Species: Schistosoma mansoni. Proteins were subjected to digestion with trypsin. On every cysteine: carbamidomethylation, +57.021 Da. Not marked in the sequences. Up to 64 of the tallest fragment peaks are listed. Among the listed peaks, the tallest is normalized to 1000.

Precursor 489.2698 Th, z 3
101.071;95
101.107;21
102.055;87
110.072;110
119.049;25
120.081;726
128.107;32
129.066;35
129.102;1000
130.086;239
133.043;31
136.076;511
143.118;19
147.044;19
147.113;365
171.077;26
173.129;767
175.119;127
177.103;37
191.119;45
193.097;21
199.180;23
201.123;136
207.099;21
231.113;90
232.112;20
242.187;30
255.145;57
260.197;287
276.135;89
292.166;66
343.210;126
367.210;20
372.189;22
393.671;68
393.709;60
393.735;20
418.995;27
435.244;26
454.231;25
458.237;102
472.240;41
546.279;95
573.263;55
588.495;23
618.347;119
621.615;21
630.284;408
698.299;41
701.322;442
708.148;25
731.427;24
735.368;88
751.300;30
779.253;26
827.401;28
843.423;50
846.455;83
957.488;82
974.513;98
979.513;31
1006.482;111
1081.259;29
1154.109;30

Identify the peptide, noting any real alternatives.
SLYKQDLKDDLK
Chance of being right: 99%

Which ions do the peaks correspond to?
imm. Q (101.071); imm. K (101.107); y1-H2O (129.102); y1-NH3 (130.086); imm. Y (136.076); y1 (147.113); a2 (173.129); b2 (201.123); y2-H2O (242.187); y2 (260.197); int(KQD) (372.189); y4-H2O (472.240); y5 (618.347); y6 (731.427); b6 (735.368); y7 (846.455); y8-NH3 (957.488); y8 (974.513)

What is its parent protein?
Annexin B22 (Smp_074150, C4QH88), residues 78 to 89 (other genes whose proteins hold it: 1).